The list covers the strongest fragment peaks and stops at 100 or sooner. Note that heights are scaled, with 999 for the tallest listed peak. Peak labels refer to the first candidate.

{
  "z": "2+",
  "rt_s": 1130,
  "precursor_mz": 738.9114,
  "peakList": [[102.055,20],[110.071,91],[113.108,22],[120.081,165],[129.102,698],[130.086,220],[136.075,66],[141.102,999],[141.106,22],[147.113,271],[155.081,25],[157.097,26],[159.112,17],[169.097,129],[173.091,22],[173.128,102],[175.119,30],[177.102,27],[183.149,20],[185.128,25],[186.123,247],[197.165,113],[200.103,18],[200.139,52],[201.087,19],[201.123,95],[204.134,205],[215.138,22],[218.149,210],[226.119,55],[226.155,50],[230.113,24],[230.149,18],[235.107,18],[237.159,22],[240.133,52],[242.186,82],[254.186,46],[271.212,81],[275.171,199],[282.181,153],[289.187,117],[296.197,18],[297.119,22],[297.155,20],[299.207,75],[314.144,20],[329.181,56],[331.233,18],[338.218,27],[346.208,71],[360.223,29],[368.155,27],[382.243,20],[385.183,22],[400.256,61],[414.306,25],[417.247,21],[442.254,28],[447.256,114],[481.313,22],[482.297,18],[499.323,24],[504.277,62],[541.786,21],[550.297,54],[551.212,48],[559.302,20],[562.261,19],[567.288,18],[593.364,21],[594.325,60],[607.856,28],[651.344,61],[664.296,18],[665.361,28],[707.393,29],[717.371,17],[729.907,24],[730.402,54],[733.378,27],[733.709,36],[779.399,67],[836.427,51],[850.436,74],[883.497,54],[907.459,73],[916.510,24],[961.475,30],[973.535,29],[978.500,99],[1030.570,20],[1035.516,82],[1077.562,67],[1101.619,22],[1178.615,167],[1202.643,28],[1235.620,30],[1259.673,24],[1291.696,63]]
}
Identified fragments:
mz,ion
147.113,y1
218.149,y2
289.187,y3
360.223,y4
447.256,y5
594.325,y6
665.361,y7
779.399,y8
850.436,y9
978.500,y10
1077.562,y11
1178.615,y12
1291.696,y13
186.123,b1
299.207,b2
400.256,b3
499.323,b4
883.497,b8
442.254,b8^2
1030.570,b9
559.302,b10^2
1259.673,b12
129.102,y1-H2O
130.086,y1-NH3
200.139,y2-H2O
201.123,y2-NH3
961.475,y10-NH3
282.181,b2-NH3
382.243,b3-H2O
481.313,b4-H2O
482.297,b4-NH3
550.297,b10-H2O^2
271.212,a2
729.907,prec-H2O^2
730.402,prec-NH3^2
230.113,int(SAA)
314.144,int(QAN)
329.181,int(TVQ)
385.183,int(QANA)
120.081,imm(F)
Best candidate: (+57.02)-KLTVQANAFSAAAK
Chance of being right: 65%
Runners-up: K(+57.02)LTVQANAFSAAAK (25%)
The site of the modification is ambiguous.
Protein: Large ribosomal subunit protein uL15 (rplO, C7GCY5); Organism: Roseburia intestinalis; Neutral mass: 1475.808 Da

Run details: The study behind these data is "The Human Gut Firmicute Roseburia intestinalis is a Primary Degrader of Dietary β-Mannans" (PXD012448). Material from Roseburia intestinalis L1-82 was analysed. Enzyme used for proteolysis: trypsin. Acquired on Q Exactive with HCD.